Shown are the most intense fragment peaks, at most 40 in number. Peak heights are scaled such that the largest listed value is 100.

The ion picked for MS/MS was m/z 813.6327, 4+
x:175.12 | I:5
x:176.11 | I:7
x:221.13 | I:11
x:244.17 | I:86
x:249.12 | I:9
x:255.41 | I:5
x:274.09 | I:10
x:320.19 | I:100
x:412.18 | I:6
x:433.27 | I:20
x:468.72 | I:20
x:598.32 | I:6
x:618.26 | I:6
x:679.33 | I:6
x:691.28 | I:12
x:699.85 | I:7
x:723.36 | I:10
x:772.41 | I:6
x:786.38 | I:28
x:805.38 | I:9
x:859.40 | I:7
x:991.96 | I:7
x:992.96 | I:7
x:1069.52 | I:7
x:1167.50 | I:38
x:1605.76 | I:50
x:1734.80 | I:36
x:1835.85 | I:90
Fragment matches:
m/z 175.12: y1+
m/z 691.28: y6+
m/z 679.33: b5+
m/z 468.72: b7++
m/z 1167.50: b9+
m/z 1734.80: b15-H2O+
Peptide call: [+57.0215]-RHQEAQEAC[+57.0215]SSQGLILHGSGMLLPC[+57.0215]GSDR
Est. probability: 20%
Not ruled out: RH[+57.0215]QEAQEAC[+57.0215]SSQGLILHGSGMLLPC[+57.0215]GSDR (10%)

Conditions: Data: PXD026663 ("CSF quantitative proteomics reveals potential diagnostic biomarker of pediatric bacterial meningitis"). This one is from Homo sapiens. Conditions of this sample: material: cerebrospinal fluid. The proteins had been digested by trypsin. Acquisition was done on Q Exactive. Peaks come from MaxQuant's processed lists, in which most multiply charged fragments are given as 1+.